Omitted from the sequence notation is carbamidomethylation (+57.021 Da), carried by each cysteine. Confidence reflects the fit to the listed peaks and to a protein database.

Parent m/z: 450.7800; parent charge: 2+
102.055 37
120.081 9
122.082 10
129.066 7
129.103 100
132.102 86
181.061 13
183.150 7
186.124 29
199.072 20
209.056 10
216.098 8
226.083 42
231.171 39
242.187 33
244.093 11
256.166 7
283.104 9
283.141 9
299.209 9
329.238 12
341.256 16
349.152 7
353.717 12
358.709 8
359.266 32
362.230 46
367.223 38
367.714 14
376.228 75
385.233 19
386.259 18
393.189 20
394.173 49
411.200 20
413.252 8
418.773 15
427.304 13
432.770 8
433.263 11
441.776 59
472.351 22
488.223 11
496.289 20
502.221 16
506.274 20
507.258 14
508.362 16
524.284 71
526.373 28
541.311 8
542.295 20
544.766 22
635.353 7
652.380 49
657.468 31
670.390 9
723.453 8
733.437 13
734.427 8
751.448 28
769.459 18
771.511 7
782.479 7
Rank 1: ENGKIKVL 0.99
PTMs: none; Calculated mass: 899.5440 Da; Mass error: +1.6 ppm; Intensity explained: 57%; Bonds covered: 6 of 7; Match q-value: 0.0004; Specificity: one end was not made by the enzyme; Order not fixed by the main ion series: G3-K4
Marked peaks:
a1: 102.06
y1: 132.10
GK internal: 186.12
a2: 216.10
b2-H2O: 226.08
y2: 231.17
KI internal: 242.19
b2: 244.09
b3-H2O: 283.10
GKI internal: 299.21
y6^2: 329.24
y3-H2O: 341.26
y3: 359.27
b7-H2O^2: 376.23
b7^2: 385.23
y7^2: 386.26
b4-H2O: 411.20
NGKI internal: 413.25
GKIK internal: 427.30
precursor-H2O^2: 441.78
y4: 472.35
b5-H2O: 524.28
b5: 542.30
b6-H2O: 652.38
y6: 657.47
b6: 670.39
b7-H2O: 751.45
b7: 769.46
y7: 771.51

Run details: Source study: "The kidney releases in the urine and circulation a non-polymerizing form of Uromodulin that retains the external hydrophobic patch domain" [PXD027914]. Material from Homo sapiens was analysed. Recorded for this sample: method: Orbitrap Fusion Lumos, chymotrypsin digest, EThcD. The protease here was chymotrypsin. Ion dissociation was performed by HCD.